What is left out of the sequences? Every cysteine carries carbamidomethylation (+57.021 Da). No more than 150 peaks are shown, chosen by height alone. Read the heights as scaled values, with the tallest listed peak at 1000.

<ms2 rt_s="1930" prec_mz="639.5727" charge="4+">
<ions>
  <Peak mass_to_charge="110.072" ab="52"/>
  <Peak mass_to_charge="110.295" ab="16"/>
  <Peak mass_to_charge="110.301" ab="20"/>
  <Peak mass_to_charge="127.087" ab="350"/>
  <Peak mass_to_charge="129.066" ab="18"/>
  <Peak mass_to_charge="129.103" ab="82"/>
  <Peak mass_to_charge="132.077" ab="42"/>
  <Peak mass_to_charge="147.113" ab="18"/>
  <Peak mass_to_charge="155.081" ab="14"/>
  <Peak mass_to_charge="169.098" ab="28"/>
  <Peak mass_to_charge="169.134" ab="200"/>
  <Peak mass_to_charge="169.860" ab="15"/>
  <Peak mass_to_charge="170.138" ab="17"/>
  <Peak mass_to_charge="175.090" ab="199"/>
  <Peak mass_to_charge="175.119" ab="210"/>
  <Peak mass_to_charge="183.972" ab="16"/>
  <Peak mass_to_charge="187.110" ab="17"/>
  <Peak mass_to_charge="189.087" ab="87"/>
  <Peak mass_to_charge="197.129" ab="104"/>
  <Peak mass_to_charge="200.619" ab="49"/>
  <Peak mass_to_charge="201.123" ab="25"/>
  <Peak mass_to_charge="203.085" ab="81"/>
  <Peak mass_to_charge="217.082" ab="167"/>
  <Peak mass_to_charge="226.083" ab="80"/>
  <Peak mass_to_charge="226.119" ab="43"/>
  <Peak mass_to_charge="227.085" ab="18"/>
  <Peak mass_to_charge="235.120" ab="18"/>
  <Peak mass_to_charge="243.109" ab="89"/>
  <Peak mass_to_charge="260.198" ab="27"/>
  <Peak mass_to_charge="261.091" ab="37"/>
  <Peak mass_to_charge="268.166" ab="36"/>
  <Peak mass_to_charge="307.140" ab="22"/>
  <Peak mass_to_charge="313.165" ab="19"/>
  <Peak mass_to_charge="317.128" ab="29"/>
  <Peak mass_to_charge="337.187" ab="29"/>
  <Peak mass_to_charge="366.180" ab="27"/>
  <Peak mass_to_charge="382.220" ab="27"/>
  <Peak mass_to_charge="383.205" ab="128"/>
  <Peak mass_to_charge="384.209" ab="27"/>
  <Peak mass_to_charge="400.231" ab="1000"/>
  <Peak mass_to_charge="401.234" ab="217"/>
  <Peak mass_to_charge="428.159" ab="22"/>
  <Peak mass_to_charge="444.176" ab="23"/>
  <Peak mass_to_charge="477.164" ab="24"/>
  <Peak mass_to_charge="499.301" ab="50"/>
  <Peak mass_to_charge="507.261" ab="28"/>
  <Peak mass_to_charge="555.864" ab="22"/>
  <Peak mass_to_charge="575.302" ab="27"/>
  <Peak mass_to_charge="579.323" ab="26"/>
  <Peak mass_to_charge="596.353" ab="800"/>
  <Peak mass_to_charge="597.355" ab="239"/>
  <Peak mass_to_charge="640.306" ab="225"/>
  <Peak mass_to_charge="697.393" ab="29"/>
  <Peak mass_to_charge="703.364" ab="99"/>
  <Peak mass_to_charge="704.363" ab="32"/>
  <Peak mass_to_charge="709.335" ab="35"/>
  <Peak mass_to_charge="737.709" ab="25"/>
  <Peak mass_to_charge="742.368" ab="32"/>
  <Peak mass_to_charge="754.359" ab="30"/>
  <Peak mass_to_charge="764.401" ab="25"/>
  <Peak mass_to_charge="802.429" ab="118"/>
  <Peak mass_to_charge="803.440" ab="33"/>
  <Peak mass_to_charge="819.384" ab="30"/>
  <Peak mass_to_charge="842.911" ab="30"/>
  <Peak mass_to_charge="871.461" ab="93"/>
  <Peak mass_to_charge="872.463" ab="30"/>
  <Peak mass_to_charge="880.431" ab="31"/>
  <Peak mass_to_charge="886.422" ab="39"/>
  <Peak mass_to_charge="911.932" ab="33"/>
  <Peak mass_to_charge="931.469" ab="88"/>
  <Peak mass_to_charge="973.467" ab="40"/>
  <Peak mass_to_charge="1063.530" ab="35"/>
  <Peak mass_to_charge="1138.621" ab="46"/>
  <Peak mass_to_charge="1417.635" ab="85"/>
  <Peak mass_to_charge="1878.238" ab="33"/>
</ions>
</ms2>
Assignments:
175.119,y1
400.231,y3
200.619,y3^2+
499.301,y4
596.353,y5
697.393,y6
871.461,y8
1138.621,y11
203.085,b2
317.128,b3
1417.635,b12
709.335,b12^2+
842.911,b15^2+
886.422,b16^2+
382.220,y3-18
383.205,y3-17
579.323,y5-17
428.159,b4-17
175.090,a2
169.098,internal PA
169.134,internal PV-28
189.087,internal ST
197.129,internal PV
226.119,internal QP
235.120,internal HP
243.109,internal NQ
268.166,internal PAV
110.072,imm H
170.138,internal PV-28 M+1
384.209,y3-17 M+1
401.234,y3 M+1
597.355,y5 M+1
872.463,y8 M+1
Top candidate: AMNQPLNHM(ox)NLHPAVSSTPVPQR, high, 90%
Modified residues: oxidation on M9 | Calculated monoisotopic mass: 2554.2533 Da | Error: +3.3 ppm | Backbone bonds with an ion: 10 of 22 | From protein: WW domain-containing transcription regulator protein 1 (WWTR1, Q9GZV5) | Observed mass: 2554.262 Da

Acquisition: Sample: Homo sapiens. The enzyme used for digestion was trypsin. The method of fragmentation was HCD.